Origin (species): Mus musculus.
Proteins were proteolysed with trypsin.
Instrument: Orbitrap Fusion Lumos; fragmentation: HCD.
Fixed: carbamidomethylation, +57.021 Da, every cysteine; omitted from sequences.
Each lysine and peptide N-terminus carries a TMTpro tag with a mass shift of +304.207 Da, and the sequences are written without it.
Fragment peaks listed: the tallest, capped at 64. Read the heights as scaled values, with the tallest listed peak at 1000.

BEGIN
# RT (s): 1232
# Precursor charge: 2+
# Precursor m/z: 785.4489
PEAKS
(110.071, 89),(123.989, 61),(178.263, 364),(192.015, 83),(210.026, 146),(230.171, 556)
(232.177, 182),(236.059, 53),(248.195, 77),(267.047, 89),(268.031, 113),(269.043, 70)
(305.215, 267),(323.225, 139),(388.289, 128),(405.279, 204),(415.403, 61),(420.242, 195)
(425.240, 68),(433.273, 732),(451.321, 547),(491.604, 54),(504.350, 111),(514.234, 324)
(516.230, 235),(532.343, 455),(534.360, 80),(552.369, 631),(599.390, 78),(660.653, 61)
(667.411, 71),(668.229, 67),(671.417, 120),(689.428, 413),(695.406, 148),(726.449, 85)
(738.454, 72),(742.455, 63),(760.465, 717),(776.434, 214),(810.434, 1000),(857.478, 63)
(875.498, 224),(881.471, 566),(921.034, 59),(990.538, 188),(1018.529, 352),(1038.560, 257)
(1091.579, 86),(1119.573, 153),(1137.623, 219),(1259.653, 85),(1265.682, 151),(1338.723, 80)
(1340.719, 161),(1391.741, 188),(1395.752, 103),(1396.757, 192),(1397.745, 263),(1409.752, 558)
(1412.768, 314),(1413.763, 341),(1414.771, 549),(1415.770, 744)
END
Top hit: QVYDAHTK - very strong, 99%
Mods: only the fixed ones | Elemental formula: C58[13C]14H114N14[15N]4O20 | Calculated monoisotopic mass: 1568.8808 Da | Share of listed intensity explained: 51% | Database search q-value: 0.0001 | Taxon: Mus musculus | Precursor neutral mass: 1568.883 Da | Order not shown by the fragments: none
Interpreted peaks:
| m/z | ion |
|---|---|
| 810.43 | b4 |
| 433.27 | b1 |
| 760.47 | y4 |
| 552.37 | y2 |
| 881.47 | b5 |
| 451.32 | y1 |
| 532.34 | b2 |
| 689.43 | y3 |
| 1018.53 | b6 |
| 305.22 | whole tag |
| 1038.56 | y6 |
| 875.50 | y5 |
| 1137.62 | y7 |
| 405.28 | a1 |
| 990.54 | a6 |
| 1119.57 | b7 |
| 695.41 | b3 |
| 671.42 | y3-H2O |
| 504.35 | a2 |
| 110.07 | immonium H |
| 1091.58 | a7 |
| 534.36 | y2-H2O |
| 667.41 | a3 |
| 742.46 | y4-H2O |
| 857.48 | y5-H2O |